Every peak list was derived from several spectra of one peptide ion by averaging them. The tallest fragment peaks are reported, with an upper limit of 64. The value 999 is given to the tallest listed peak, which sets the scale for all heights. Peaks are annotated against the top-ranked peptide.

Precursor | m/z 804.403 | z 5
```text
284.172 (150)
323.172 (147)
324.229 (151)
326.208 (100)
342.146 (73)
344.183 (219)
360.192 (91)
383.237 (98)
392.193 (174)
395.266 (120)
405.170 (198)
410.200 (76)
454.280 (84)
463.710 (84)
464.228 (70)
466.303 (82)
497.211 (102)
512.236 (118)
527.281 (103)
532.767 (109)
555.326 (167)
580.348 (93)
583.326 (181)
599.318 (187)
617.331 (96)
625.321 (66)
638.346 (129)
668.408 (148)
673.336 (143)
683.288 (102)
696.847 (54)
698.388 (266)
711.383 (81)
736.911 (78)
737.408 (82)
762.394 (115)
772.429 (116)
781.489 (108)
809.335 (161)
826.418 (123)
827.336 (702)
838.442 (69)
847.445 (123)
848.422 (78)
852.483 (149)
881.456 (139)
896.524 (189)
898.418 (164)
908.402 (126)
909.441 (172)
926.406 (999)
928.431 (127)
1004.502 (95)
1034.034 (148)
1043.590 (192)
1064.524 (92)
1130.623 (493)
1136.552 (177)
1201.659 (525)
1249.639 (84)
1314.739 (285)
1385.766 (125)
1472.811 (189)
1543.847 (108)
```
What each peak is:
y2+: 284.172
y3+: 383.237
y4+: 454.280
y5+: 555.326
y6+: 668.408
y7+: 781.489
y8+: 896.524
y9+: 1043.590
y10+: 1130.623
y11+: 1201.659
y12+: 1314.739
y13+: 1385.766
y14+: 1472.811
y14++: 736.911
y15+: 1543.847
y15++: 772.429
y17++: 881.456
y20++: 1034.034
b5+: 497.211
b6+: 683.288
b6++: 342.146
b8+: 827.336
b9+: 926.406
b9++: 463.710
b10++: 512.236
b11+: 1136.552
b12+: 1249.639
b12++: 625.321
b8-H2O+: 809.335
b8-H2O++: 405.170
b9-H2O+: 908.402
a9+: 898.418
internal PII: 324.229
internal PIIA: 395.266
internal PIIAA: 466.303
internal PIIAAN: 580.348
y14++ 13C: 737.408
Best hit: HSGQSWSGVPIIAANMDTVGTFSMASALASFDILTAVHK
Confidence in the match: 0.99
PTMs: none; Calculated monoisotopic mass: 4016.9765 Da; Backbone bonds with an ion: 23 of 38; Taxon: Escherichia coli

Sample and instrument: Species of origin: Escherichia coli. Fragmentation by HCD.